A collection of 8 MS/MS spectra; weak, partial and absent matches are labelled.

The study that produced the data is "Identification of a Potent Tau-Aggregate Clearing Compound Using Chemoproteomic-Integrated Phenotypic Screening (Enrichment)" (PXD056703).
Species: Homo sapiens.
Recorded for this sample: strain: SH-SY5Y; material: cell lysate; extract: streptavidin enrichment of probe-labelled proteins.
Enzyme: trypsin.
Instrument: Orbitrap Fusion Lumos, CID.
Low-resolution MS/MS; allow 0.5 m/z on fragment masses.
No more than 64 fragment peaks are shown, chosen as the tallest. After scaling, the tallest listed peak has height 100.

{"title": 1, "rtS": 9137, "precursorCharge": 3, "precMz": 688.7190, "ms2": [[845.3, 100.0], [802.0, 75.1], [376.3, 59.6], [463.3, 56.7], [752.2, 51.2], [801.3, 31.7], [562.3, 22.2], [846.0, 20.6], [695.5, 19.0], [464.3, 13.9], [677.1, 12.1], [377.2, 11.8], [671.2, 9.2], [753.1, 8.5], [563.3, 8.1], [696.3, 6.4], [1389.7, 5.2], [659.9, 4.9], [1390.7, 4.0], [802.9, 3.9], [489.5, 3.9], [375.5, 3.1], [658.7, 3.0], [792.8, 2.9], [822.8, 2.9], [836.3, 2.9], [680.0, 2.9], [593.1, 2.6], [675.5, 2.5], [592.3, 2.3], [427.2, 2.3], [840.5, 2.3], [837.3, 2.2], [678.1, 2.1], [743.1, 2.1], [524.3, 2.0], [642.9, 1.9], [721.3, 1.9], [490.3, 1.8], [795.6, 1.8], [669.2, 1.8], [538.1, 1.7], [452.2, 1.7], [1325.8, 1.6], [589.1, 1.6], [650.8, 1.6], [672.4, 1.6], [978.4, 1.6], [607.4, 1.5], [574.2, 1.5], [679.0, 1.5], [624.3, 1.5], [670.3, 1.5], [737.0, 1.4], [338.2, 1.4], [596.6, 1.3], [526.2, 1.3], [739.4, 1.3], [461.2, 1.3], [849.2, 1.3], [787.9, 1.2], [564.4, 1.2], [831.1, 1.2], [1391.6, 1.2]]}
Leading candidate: YDSLLEQGLVEAALVSK[TMT6plex] [very likely]
Modifications: a TMT 6/10/11-plex tag on K17; Elemental formula: C90[13C]4H155N20[15N]O30; Calculated monoisotopic mass: 2063.1353 Da; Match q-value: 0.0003
Fragment assignments: 376.3 y1, 463.3 y2, 562.3 y3, 675.5 y4, 592.3 b5, 659.9 b12^2+, 1389.7 b13, 695.5 b13^2+, 752.2 b14^2+, 801.3 b15^2+, 845.3 b16^2+, 743.1 b14-18^2+, 377.2 y1 isotope, 464.3 y2 isotope, 563.3 y3 isotope, 1390.7 b13 isotope

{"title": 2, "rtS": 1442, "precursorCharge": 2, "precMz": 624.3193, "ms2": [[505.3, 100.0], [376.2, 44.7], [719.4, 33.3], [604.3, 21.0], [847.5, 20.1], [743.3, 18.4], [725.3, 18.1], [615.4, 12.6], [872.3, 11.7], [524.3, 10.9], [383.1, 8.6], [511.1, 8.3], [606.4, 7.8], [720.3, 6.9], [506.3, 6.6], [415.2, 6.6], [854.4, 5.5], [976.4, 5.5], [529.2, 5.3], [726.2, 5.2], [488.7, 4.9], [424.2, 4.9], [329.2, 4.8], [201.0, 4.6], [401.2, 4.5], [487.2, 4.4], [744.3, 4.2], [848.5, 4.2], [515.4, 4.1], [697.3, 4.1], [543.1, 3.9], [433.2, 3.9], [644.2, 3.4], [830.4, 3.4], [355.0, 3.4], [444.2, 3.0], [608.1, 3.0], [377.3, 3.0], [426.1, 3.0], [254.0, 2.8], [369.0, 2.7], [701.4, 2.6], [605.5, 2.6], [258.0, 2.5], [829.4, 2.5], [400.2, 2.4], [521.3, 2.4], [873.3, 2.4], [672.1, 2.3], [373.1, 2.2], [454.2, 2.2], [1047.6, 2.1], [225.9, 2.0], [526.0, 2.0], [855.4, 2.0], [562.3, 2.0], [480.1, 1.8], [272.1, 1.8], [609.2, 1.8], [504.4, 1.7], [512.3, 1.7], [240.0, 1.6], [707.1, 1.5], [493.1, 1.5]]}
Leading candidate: EAAEQDVEK[TMT6plex] [near certain]
Modifications: a TMT 6/10/11-plex tag on K9; Elemental formula: C49[13C]4H87N12[15N]O21; Calculated monoisotopic mass: 1246.6244 Da; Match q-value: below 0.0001
Fragment assignments: 376.2 y1, 505.3 y2, 604.3 y3, 719.4 y4, 847.5 y5, 424.2 y5^2+, 976.4 y6, 1047.6 y7, 524.3 y7^2+, 201.0 b2, 401.2 b4, 529.2 b5, 644.2 b6, 743.3 b7, 872.3 b8, 487.2 y2-18, 701.4 y4-18, 829.4 y5-18, 830.4 y5-17, 254.0 b3-18, 383.1 b4-18, 511.1 b5-18, 725.3 b7-18, 373.1 a4, 615.4 precursor-18^2+, 377.3 y1 isotope, 506.3 y2 isotope, 605.5 y3 isotope, 720.3 y4 isotope, 744.3 b7 isotope, 848.5 y5 isotope, 873.3 b8 isotope

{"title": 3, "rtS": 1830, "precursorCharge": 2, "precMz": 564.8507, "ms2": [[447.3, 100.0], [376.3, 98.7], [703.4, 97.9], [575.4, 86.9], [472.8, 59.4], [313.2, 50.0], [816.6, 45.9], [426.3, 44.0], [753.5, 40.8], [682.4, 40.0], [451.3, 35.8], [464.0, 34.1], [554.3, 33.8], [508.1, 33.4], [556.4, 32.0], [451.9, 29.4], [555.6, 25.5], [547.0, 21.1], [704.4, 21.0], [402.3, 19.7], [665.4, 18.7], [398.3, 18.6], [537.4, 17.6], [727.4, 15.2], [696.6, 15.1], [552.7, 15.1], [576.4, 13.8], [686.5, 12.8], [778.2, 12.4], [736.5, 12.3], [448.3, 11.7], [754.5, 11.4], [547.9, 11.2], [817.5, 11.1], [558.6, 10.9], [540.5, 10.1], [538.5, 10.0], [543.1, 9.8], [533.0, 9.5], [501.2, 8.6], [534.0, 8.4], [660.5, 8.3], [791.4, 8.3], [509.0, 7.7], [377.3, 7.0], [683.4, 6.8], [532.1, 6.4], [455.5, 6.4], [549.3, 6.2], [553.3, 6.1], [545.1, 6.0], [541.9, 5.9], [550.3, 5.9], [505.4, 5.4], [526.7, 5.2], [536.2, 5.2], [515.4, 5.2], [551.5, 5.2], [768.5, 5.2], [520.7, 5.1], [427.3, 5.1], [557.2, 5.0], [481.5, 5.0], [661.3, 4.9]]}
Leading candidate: LAQIQQAK[TMT6plex] [near certain]
Modifications: a TMT 6/10/11-plex tag on K8; Elemental formula: C47[13C]4H90N13[15N]O14; Calculated monoisotopic mass: 1127.6865 Da; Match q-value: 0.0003
Fragment assignments: 376.3 y1, 447.3 y2, 575.4 y3, 703.4 y4, 816.6 y5, 472.8 y6^2+, 313.2 b3, 426.3 b4, 554.3 b5, 682.4 b6, 753.5 b7, 686.5 y4-17, 537.4 b5-17, 665.4 b6-17, 736.5 b7-17, 398.3 a4, 377.3 y1 isotope, 427.3 b4 isotope, 448.3 y2 isotope, 576.4 y3 isotope, 683.4 b6 isotope, 704.4 y4 isotope, 754.5 b7 isotope, 817.5 y5 isotope

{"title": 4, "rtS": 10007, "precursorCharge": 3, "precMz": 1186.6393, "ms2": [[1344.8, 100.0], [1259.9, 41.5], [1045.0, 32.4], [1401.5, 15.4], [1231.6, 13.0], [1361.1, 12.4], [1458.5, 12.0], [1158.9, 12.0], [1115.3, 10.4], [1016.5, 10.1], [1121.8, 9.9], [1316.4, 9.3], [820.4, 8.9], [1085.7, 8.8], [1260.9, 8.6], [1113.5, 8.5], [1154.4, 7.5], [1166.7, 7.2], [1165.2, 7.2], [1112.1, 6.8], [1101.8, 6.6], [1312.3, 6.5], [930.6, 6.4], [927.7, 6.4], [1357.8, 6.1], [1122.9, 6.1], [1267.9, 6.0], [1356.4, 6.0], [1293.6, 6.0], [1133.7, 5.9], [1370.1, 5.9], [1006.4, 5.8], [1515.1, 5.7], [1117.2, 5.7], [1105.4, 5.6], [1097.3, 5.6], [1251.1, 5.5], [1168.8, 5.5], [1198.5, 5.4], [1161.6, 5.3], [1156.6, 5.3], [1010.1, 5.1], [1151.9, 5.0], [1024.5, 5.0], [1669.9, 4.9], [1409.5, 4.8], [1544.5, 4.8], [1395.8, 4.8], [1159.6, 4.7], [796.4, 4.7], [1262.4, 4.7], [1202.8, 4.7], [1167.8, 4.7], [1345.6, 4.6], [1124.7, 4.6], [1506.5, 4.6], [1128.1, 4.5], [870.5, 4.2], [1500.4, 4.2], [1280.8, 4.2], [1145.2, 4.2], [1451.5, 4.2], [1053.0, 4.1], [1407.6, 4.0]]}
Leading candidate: TITDVINIGIGGSDLGPLMVTEALK[TMT6plex]PYSSGGPR [very likely]
Modifications: a TMT 6/10/11-plex tag on K25; Elemental formula: C154[13C]4H262N39[15N]O50S; Calculated monoisotopic mass: 3556.9014 Da; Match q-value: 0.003
Fragment assignments: 820.4 y8, 1016.5 y17^2+, 1045.0 y18^2+, 1101.8 y19^2+, 1158.9 y20^2+, 1202.8 y21^2+, 1231.6 y22^2+, 1259.9 y23^2+, 1316.4 y24^2+, 1344.8 y25^2+, 1401.5 y26^2+, 1458.5 y27^2+, 1515.1 y28^2+, 1115.3 y31^3+, 870.5 b8, 927.7 b9, 1361.1 b25-18^2+

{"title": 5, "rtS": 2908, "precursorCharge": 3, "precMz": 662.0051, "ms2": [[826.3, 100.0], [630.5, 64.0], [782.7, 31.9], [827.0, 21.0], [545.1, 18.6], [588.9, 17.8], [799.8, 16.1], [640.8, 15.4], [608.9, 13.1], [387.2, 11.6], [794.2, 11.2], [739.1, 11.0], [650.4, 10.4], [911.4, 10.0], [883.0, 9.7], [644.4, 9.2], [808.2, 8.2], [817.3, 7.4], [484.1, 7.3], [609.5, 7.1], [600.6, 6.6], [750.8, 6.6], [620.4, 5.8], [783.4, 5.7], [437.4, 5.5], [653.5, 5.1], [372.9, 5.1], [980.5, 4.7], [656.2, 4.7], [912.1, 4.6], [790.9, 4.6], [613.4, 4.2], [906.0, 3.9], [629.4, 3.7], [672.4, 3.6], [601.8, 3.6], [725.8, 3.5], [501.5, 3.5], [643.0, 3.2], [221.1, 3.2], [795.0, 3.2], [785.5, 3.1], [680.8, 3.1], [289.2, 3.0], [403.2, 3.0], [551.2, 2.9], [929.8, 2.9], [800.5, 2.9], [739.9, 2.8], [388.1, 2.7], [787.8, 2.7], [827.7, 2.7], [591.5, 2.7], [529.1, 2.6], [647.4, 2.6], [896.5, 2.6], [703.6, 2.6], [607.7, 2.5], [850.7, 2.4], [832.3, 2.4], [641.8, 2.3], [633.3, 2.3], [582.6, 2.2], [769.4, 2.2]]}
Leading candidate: YGISSM[Oxidation]IQSQEK[TMT6plex]PDR [near certain]
Modifications: oxidation on M6 and a TMT 6/10/11-plex tag on K12; Elemental formula: C81[13C]4H139N22[15N]O29S; Calculated monoisotopic mass: 1982.9934 Da; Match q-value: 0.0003
Fragment assignments: 387.2 y3, 545.1 y7^2+, 608.9 y8^2+, 739.1 y10^2+, 782.7 y11^2+, 826.3 y12^2+, 588.9 y13^3+, 911.4 y14^2+, 221.1 b2, 799.8 b12^2+, 403.2 b4-18, 388.1 y3 isotope

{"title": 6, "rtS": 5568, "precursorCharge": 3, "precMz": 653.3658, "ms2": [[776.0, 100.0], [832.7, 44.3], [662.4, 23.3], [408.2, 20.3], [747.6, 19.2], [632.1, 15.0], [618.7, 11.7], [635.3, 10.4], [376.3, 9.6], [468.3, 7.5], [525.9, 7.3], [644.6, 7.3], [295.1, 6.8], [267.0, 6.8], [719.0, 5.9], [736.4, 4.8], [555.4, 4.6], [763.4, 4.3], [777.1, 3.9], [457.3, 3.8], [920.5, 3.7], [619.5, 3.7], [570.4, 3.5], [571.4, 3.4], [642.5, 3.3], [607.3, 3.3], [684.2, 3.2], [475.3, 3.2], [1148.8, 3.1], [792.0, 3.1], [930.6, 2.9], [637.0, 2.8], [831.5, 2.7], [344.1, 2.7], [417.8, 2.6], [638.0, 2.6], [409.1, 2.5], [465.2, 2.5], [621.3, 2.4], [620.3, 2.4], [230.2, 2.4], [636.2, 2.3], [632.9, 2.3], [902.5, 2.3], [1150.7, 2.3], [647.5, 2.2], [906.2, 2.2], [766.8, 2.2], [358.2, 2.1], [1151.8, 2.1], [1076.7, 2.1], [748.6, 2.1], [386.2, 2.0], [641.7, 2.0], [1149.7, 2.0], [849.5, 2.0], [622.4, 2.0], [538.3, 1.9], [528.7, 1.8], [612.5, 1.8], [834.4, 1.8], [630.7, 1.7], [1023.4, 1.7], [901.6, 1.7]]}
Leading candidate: M[Oxidation]FIGGLSWDTTK[TMT6plex]K[TMT6plex] [near certain]
Modifications: oxidation on M1, a TMT 6/10/11-plex tag on K12 and a TMT 6/10/11-plex tag on K13; Elemental formula: C84[13C]8H146N18[15N]2O24S; Calculated monoisotopic mass: 1957.0749 Da; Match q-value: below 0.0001
Fragment assignments: 376.3 y1, 618.7 y6^2+, 662.4 y7^2+, 719.0 y8^2+, 747.6 y9^2+, 776.0 y10^2+, 832.7 y11^2+, 906.2 y12^2+, 295.1 b2, 408.2 b3, 465.2 b4, 635.3 b6, 1023.4 b9, 792.0 b12^2+, 267.0 a2, 409.1 b3 isotope, 636.2 b6 isotope

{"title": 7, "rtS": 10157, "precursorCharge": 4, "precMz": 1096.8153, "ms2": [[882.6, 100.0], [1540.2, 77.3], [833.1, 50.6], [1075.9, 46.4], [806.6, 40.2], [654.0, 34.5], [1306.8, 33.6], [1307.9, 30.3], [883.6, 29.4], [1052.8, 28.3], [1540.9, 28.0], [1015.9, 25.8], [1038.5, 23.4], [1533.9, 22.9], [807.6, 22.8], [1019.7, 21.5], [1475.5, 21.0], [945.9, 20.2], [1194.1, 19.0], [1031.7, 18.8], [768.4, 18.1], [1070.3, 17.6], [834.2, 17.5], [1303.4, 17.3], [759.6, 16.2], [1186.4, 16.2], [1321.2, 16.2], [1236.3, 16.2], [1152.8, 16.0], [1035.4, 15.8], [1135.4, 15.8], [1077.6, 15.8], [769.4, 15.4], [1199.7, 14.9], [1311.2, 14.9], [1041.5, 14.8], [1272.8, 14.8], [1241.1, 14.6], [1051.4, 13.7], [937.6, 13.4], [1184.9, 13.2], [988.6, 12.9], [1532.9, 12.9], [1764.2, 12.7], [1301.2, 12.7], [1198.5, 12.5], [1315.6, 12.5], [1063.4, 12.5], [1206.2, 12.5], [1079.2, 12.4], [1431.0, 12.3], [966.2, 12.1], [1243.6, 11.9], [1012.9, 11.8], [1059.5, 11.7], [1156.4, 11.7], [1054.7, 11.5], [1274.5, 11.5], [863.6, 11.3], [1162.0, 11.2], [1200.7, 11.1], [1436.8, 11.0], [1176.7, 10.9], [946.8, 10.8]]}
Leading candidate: [TMT6plex]-K[TMT6plex]IGYNPDTVAFVPISGWN[Deamidated]GDNMLEPSANMPWFK[TMT6plex] [toss-up] / [TMT6plex]-K[TMT6plex]IGYNPDTVAFVPISGWNGDN[Deamidated]MLEPSANMPWFK[TMT6plex] [long shot]
Same sequence; the site is what is uncertain.
Fragment assignments under the best match: 806.6 y4, 937.6 y5, 1306.8 y9, 654.0 y9^2+, 1206.2 y19^2+, 1311.2 y21^2+, 759.6 b10^2+, 833.1 b11^2+, 882.6 b12^2+, 1152.8 b17^2+, 1475.5 b23^2+, 1540.2 b24^2+, 1051.4 y6 or b16-17^2+, 807.6 y4 isotope, 1307.9 y9 isotope

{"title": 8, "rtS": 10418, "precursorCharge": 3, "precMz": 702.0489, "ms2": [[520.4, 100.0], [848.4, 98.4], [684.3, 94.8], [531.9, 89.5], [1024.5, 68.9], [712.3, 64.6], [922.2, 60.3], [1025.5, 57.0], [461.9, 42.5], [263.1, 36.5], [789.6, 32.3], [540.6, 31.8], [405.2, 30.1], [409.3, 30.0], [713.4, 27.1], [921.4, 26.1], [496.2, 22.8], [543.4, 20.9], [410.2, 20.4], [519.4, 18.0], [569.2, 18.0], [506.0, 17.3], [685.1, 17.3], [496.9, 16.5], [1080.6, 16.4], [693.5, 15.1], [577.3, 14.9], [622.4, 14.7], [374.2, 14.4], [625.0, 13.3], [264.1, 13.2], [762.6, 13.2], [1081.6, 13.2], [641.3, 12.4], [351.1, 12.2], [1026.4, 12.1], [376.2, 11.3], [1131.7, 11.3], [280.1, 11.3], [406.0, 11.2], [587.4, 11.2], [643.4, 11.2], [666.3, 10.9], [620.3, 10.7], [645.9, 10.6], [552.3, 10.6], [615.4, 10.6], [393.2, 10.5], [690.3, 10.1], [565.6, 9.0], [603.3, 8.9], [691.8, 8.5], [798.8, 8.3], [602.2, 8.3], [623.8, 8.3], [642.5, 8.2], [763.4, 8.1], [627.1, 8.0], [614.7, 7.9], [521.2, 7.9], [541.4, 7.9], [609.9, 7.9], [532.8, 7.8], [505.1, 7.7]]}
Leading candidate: [TMT6plex]-GEPGAAPLSAPAFSLVFPF [very likely]
Modifications: a TMT 6/10/11-plex tag on the N-terminus; Elemental formula: C99[13C]4H151N20[15N]O26; Calculated monoisotopic mass: 2103.1244 Da; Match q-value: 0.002; Cleavage: one end was not made by the enzyme
Fragment assignments: 263.1 y2, 410.2 y3, 622.4 y5, 1024.5 y9, 641.3 b5, 712.3 b6, 405.2 b7^2+, 461.9 b8^2+, 505.1 b9^2+, 1080.6 b10, 540.6 b10^2+, 625.0 b12^2+, 848.4 b16^2+, 921.4 b17^2+, 552.3 b4-18, 531.9 b10-18^2+, 789.6 b15-18^2+, 713.4 b6 isotope, 1025.5 y9 isotope, 1081.6 b10 isotope